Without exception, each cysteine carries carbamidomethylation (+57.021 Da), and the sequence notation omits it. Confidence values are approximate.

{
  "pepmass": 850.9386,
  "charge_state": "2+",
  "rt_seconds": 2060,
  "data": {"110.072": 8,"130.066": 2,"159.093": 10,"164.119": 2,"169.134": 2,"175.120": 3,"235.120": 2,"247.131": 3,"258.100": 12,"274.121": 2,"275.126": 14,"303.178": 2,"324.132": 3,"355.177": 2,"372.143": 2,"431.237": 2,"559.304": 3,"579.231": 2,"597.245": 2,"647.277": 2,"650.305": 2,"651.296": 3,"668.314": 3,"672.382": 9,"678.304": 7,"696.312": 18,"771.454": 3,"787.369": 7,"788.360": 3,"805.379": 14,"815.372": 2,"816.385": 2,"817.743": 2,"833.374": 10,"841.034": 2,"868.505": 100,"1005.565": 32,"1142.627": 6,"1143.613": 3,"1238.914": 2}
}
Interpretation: VSWADHHPVLQQQR - confident, 99%
Modifications: none; Error: +4.9 ppm; Explained intensity: 84%; Precursor neutral mass: 1699.863 Da
Peak assignments:
  175.12 y1
  303.18 y2
  431.24 y3
  559.30 y4
  672.38 y5
  771.45 y6
  868.51 y7
  1005.57 y8
  1142.63 y9
  696.31 b6
  833.37 b7
  355.18 b3-H2O
  678.30 b6-H2O
  815.37 b7-H2O
  668.31 a6
  805.38 a7
  235.12 internal HP
  247.13 internal HH-CO
  274.12 internal SW
  275.13 internal HH
  324.13 internal ADH
  110.07 immonium H
  159.09 immonium W

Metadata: The sample derives from Homo sapiens. The proteins underwent trypsin digestion. Frag. method: HCD.